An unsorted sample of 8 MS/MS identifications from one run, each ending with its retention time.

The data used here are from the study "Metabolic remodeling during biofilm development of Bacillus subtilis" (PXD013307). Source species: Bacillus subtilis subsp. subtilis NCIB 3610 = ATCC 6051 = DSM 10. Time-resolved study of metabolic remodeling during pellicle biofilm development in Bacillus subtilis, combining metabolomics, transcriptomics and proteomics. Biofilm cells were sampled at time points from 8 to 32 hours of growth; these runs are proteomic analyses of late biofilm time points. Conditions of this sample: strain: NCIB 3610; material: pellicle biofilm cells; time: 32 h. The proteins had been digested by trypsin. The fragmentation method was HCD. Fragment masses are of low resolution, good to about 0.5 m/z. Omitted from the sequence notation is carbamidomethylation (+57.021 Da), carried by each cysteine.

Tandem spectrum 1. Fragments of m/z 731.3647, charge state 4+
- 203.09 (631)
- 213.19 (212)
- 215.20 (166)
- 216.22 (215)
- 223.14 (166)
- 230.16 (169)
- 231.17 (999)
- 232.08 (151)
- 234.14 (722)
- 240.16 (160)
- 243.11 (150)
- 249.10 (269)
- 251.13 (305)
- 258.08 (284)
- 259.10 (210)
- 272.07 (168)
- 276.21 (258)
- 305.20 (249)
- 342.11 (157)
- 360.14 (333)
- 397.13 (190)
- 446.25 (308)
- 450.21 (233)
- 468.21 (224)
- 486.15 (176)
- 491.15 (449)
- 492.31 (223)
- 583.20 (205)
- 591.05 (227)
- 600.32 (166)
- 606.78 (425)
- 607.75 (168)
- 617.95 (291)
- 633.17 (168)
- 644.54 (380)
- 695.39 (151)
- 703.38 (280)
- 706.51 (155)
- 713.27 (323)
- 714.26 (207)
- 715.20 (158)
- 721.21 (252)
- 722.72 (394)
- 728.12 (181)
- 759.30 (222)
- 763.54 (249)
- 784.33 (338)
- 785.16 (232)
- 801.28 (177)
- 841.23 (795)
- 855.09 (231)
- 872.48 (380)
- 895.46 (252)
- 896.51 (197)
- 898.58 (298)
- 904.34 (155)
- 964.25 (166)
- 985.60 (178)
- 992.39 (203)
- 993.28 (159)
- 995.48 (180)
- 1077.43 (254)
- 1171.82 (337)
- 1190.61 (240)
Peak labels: y2 (234.14), y3 (305.20), y4 (491.15), y12++ (728.12), y13++ (784.33), y14++ (841.23), y15+++ (606.78), y16+++ (644.54), b2 (231.17), b3 (360.14), b8 (992.39), b2-H2O (213.19), b3-H2O (342.11), a2 (203.09), b8 isotope (993.28)
Suggested sequence: TEEFQKNDLHLLESDRTLFDWASK [0.99]
Recorded at 49.5 min

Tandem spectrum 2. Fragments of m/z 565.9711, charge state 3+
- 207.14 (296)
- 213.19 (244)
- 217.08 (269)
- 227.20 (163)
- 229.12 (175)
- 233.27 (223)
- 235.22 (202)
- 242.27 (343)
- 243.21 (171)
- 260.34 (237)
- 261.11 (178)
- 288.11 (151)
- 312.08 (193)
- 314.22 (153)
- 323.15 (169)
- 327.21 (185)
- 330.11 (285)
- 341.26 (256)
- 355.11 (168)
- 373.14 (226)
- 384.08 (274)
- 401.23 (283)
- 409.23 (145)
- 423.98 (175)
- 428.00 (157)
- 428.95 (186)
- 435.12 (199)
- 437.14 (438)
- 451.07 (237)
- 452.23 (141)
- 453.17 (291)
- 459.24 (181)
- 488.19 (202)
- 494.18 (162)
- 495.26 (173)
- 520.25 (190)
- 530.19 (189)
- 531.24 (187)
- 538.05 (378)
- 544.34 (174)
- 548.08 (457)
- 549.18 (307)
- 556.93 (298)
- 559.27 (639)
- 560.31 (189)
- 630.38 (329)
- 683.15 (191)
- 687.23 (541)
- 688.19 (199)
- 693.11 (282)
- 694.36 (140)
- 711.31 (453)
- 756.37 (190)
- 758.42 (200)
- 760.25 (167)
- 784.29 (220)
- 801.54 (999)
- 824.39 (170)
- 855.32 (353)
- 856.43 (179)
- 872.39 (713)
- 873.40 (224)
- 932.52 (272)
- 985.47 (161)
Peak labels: y2 (260.34), y3 (373.14), y4 (488.19), y5 (559.27), y6 (630.38), y7 (687.23), y8 (801.54), y8++ (401.23), y9 (872.39), y9++ (437.14), y10 (985.47), b2 (235.22), b4 (451.07), b6 (711.31), b7 (824.39), y2-H2O (242.27), b2-H2O (217.08), a2 (207.14), y5 isotope (560.31), y9 isotope (873.40)
Suggested sequence: YASELFIANGAADLLK [0.99]
Recorded at 56.2 min

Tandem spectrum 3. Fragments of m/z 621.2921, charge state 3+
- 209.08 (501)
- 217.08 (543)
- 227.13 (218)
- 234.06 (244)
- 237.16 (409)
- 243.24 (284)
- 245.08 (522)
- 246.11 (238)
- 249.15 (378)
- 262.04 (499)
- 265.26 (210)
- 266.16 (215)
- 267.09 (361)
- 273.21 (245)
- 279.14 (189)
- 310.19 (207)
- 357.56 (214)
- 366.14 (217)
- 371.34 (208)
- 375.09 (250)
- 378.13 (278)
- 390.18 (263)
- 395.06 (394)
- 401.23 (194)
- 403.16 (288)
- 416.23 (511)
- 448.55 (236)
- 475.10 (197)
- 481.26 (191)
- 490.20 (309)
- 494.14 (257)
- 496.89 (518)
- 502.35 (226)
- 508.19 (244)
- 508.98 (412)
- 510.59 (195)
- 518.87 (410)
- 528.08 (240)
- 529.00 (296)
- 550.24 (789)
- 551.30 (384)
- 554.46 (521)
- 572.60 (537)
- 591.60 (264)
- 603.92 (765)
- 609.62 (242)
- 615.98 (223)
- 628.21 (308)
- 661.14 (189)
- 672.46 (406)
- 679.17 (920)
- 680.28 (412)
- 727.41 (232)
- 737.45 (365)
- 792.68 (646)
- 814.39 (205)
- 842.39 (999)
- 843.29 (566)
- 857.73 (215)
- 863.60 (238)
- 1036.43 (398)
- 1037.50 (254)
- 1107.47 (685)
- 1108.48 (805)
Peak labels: y3 (403.16), y4 (550.24), y5 (679.17), y6 (842.39), y7++ (490.20), y8 (1036.43), y8++ (518.87), y9 (1107.47), y9++ (554.46), y10++ (603.92), y11++ (672.46), y11+++ (448.55), y14++ (857.73), y14+++ (572.60), b2 (262.04), b3 (390.18), b6++ (378.13), b9++ (510.59), b2-NH3 (245.08), a2 (234.06), y4 isotope (551.30), y5 isotope (680.28), y6 isotope (843.29), y8 isotope (1037.50)
Suggested sequence: FNQEHVAGHYEFLDR [0.99]
Recorded at 31.1 min

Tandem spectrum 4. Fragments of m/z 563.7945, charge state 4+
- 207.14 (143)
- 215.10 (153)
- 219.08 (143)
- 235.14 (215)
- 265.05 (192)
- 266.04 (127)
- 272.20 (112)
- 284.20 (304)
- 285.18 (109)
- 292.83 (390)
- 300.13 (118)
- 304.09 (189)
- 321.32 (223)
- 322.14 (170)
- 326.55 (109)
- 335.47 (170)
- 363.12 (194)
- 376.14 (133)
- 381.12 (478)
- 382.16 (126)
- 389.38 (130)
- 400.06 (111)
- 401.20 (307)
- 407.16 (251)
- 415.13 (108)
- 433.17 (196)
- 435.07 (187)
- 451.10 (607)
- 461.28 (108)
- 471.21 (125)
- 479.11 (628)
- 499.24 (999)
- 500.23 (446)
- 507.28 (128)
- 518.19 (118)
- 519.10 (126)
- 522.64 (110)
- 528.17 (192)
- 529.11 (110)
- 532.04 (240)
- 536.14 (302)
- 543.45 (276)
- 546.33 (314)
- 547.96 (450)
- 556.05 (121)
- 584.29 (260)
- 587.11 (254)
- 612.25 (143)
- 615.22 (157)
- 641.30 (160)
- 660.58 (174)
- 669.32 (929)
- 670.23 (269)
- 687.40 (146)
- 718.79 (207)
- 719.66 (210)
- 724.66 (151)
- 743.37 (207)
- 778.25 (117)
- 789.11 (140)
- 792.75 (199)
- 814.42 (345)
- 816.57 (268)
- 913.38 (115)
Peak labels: y2 (284.20), y3 (381.12), y4 (528.17), y5 (641.30), y5++ (321.32), y13+++ (547.96), b4 (499.24), b5 (612.25), a4 (471.21), a5 (584.29), b6 or y10++ (669.32), y3 isotope (382.16), b4 isotope (500.23)
Suggested sequence: VRENIGM(+15.99)VFQHFHLFPHK [0.99]
Recorded at 43.8 min

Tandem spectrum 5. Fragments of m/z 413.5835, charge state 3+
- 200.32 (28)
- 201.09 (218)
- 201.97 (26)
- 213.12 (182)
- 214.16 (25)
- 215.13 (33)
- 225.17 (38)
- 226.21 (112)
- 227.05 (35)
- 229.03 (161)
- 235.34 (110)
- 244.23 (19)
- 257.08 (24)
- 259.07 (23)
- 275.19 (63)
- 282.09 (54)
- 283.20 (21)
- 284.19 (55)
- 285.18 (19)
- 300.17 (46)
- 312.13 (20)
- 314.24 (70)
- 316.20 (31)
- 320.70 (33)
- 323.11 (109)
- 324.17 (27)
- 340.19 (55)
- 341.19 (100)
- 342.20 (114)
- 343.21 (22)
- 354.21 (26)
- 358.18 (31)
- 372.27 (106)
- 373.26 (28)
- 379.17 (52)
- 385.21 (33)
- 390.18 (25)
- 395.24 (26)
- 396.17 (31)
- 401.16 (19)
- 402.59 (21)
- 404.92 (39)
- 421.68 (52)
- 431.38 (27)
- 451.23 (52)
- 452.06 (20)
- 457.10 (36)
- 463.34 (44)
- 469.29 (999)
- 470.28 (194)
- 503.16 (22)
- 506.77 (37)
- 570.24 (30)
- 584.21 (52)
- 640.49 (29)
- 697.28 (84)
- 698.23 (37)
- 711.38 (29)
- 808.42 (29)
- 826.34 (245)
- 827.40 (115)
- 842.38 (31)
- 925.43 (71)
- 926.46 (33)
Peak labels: y2 (275.19), y3 (372.27), y4 (469.29), y4++ (235.34), y5 (584.21), y6 (697.28), y7 (826.34), y8 (925.43), y8++ (463.34), b2 (201.09), b3 (314.24), b4-H2O (395.24), y3 isotope (373.26), y4 isotope (470.28), y6 isotope (698.23), y7 isotope (827.40), y8 isotope (926.46)
Suggested sequence: SIIVELDPPKK [0.99]
Recorded at 35.7 min

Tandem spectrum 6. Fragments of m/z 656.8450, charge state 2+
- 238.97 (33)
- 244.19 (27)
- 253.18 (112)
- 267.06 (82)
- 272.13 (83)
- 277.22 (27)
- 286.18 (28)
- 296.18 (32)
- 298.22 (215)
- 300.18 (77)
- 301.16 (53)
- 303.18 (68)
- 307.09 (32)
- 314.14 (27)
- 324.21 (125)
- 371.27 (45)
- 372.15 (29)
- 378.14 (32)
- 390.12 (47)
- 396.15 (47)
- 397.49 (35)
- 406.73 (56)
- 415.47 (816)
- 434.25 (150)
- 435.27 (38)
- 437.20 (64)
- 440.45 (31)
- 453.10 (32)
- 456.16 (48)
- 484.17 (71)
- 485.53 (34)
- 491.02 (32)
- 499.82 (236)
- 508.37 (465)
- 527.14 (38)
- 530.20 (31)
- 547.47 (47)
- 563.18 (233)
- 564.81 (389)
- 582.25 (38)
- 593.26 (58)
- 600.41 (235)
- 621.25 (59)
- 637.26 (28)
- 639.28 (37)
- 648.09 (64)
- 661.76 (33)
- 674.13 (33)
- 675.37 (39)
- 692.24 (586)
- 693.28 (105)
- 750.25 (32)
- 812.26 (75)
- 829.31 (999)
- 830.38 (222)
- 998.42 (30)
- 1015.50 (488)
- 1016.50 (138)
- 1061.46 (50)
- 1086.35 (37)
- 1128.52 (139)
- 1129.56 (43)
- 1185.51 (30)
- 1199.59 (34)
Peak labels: y2 (303.18), y3 (434.25), y4 (563.18), y5 (692.24), y6 (829.31), y6++ (415.47), y7 (1015.50), y7++ (508.37), y8 (1128.52), y8++ (564.81), y9 (1199.59), y9++ (600.41), b3 (298.22), b4 (484.17), b5 (621.25), b6 (750.25), y2-NH3 (286.18), y5-NH3 (675.37), y6-NH3 (812.26), y7-NH3 (998.42), a4 (456.16), y3 isotope (435.27), y5 isotope (693.28), y6 isotope (830.38), y7 isotope (1016.50), y8 isotope (1129.56)
Suggested sequence: LALWHEEMKR [0.99]
Recorded at 30.0 min

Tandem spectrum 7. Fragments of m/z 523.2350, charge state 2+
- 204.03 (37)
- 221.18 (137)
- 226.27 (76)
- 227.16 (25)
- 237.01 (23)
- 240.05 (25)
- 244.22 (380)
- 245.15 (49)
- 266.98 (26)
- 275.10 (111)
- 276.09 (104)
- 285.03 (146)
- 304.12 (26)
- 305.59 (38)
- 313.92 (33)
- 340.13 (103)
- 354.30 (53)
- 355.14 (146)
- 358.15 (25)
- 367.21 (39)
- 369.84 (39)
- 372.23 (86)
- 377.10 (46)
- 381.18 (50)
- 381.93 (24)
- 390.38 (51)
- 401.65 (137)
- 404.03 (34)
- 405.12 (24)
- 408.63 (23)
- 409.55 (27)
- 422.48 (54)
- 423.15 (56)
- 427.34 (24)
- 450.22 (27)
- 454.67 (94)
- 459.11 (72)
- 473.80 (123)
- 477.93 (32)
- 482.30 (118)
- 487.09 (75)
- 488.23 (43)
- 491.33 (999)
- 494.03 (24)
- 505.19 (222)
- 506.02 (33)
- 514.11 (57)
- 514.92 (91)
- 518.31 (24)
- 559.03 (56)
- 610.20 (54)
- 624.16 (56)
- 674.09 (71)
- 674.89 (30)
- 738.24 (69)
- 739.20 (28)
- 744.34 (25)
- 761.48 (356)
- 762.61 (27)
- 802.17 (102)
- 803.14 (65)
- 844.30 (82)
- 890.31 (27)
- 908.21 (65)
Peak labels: y3 (372.23), y4 (487.09), y5 (624.16), y6 (761.48), y7++ (454.67), b2 (285.03), b4 (559.03), b5 (674.09), b6 (802.17), b6++ (401.65), y3-NH3 (355.14), y6-NH3 (744.34), y7-H2O (890.31), b2-H2O (266.98), b3-H2O (404.03), y2 or y4++ (244.22), b5 isotope (674.89), y6 isotope (762.61), b6 isotope (803.14)
Suggested sequence: HM(+15.99)HHDQPK [0.99]
Recorded at 13.2 min

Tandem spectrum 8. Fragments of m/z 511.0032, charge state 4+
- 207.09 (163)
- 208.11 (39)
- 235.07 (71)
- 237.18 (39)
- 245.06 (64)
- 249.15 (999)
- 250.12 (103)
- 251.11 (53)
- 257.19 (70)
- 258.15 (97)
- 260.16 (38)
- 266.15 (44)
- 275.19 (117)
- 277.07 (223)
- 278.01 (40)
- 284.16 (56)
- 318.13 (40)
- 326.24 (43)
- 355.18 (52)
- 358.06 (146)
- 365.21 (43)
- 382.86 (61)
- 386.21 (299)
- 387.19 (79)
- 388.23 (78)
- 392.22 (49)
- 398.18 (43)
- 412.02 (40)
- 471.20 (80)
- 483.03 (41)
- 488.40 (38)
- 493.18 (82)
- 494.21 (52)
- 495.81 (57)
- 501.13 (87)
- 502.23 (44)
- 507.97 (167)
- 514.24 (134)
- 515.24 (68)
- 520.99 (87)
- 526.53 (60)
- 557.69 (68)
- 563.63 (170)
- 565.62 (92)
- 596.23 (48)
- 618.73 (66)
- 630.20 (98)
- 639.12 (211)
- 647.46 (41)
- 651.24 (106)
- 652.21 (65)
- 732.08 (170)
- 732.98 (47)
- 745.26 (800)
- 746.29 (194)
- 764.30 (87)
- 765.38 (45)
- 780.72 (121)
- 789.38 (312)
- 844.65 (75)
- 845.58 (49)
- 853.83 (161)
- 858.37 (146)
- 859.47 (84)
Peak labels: y3 (386.21), y4 (514.24), y5 (651.24), y8++ (507.97), y9++ (565.62), y12++ (732.08), y13++ (789.38), y14++ (853.83), b3-H2O (318.13), b11++ or y10++ (639.12), y6 or b13++ (764.30), y3 isotope (387.19)
Suggested sequence: TSFENGEFDHLLHKPNR [0.99]
Recorded at 33.6 min